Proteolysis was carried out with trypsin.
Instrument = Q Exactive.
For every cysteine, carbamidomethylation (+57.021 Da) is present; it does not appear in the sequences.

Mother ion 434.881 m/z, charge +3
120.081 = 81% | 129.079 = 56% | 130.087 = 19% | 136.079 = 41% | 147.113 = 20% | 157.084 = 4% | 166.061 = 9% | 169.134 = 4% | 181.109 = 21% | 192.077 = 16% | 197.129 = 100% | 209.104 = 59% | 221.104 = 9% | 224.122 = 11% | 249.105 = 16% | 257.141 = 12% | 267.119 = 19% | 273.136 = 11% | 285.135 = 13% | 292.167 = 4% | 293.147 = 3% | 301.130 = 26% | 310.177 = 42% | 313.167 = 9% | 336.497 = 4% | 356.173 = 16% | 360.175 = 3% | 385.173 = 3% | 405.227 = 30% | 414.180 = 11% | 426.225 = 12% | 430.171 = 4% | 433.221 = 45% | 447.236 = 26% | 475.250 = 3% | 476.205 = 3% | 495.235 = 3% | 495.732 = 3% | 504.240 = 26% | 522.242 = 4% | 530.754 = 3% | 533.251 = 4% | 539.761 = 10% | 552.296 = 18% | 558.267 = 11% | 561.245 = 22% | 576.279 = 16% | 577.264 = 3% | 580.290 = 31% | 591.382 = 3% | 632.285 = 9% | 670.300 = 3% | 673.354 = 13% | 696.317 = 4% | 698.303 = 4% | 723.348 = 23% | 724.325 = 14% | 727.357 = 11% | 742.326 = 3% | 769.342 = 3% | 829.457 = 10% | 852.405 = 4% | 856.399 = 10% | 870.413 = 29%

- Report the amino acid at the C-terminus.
  It is lysine (K).

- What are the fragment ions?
  147.113 [y1+ +K], 310.177 [y2+ +Y], 447.236 [y3+ +H], 224.122 [y3++], 576.279 [y4+ +E], 723.348 [y5+ +F], 870.413 [y6+ +F], 504.240 [y7++ +H], 336.497 [y7+++], 539.761 [y8++ +A], 360.175 [y8+++], 433.221 [b4+], 580.290 [b5+ +F], 727.357 [b6+ +F], 856.399 [b7+ +E], 130.087 [y1-NH3+], 292.167 [y2-H2O+], 293.147 [y2-NH3+], 558.267 [y4-H2O+], 852.405 [y6-H2O+], 495.235 [y7-H2O++], 495.732 [y7-NH3++], 530.754 [y8-H2O++], 197.129 [a2+], 405.227 [a4+], 552.296 [a5+], 181.109 [int. AH-CO], 209.104 [int. AH], 257.141 [int. HF-CO], 273.136 [int. HY-CO], 285.135 [int. HF], 301.130 [int. HY], 356.173 [int. AHF], 414.180 [int. FEH], 430.171 [int. EHY], 561.245 [int. HFFE], 120.081 [F immonium], 136.079 [Y immonium]

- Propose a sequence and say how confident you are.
  - [Gln->pyro-Glu]-QIAHFFEHYK (99%)